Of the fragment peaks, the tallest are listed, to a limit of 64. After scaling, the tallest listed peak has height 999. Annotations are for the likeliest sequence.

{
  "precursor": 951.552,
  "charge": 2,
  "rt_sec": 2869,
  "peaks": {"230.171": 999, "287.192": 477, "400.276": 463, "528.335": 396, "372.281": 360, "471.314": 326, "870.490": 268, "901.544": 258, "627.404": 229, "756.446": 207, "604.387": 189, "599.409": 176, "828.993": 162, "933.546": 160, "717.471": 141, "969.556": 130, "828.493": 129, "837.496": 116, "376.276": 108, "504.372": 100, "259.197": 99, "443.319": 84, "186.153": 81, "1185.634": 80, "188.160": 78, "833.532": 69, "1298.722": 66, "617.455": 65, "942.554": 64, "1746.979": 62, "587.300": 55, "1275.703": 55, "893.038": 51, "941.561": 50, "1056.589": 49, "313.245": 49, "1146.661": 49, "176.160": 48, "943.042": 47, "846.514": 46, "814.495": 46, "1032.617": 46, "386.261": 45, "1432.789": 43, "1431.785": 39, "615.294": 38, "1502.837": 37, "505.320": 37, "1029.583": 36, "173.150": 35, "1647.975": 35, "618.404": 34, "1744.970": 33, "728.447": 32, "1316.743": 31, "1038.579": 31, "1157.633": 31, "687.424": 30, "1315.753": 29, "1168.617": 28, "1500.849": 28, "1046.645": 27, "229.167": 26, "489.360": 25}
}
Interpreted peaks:
whole tag	230.171
b1	287.192
b2	400.276
b4	528.335
a2	372.281
b3	471.314
b7	870.490
b5	627.404
b6	756.446
y2	604.387
a5	599.409
y5	933.546
y3	717.471
b8	969.556
y1	376.276
a1	259.197
a3	443.319
b10	1185.634
b11	1298.722
precursor-H2O(2+)	942.554
y8	1275.703
a8	941.561
b9	1056.589
y7	1146.661
precursor-NH3(2+)	943.042
y4	846.514
y6	1032.617
y10+i	1432.789
y10	1431.785
y11	1502.837
a6	728.447
b9-H2O	1038.579
a10	1157.633
b10-NH3	1168.617
Rank 1: (+229.16)-GLAGVENVSELK(+100.02)K(+229.16)
Confidence: very likely
Formula: C78[13C]8H146N18[15N]2O27; Monoisotopic mass: 1901.0875 Da; Explained intensity: 75%; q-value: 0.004; Protein match: Glycogen phosphorylase, muscle form (Pygm, Q9WUB3); Order not shown by the fragments: none

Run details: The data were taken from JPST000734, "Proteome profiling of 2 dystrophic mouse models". Sample origin: Mus musculus. Experimental condition: strain: C57BL/6 background; material: tibialis anterior muscle; health: mixed: healthy and Duchenne muscular dystrophy models; multiplexed genotypes: wild type, mdx, mdx52 (3 mice each); fraction: IEF fraction 37. Proteolysis was carried out with trypsin. These are HCD spectra acquired on Q Exactive.